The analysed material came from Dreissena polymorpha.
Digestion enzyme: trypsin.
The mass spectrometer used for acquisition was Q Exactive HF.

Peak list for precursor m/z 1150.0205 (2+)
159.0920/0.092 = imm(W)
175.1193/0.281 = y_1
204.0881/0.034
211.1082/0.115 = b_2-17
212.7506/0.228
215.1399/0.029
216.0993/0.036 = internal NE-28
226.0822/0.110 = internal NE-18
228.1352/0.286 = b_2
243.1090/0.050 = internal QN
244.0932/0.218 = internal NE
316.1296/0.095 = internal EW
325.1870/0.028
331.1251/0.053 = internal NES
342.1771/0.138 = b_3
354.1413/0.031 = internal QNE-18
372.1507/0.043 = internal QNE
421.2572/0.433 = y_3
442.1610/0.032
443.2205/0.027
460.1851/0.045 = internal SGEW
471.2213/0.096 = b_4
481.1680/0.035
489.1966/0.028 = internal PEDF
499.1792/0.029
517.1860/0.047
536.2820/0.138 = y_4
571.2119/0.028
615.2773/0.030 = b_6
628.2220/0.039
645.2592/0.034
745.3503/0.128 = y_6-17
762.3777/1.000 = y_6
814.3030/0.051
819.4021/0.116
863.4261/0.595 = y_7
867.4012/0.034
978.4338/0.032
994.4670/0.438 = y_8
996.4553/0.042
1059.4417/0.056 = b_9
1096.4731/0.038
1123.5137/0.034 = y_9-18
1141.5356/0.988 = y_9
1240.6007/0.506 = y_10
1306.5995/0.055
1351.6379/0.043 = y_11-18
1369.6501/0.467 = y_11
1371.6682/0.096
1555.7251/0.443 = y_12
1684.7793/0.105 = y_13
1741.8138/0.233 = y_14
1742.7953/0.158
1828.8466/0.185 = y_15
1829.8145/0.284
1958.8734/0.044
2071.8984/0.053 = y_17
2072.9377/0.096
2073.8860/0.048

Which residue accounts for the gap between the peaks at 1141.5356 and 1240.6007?
Difference 99.0651, in line with valine (V) (residue mass 99.0684).

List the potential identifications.
VQNESGEWEVFMTPEDFVR
Match confidence: confident

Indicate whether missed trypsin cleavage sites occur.
Zero missed sites.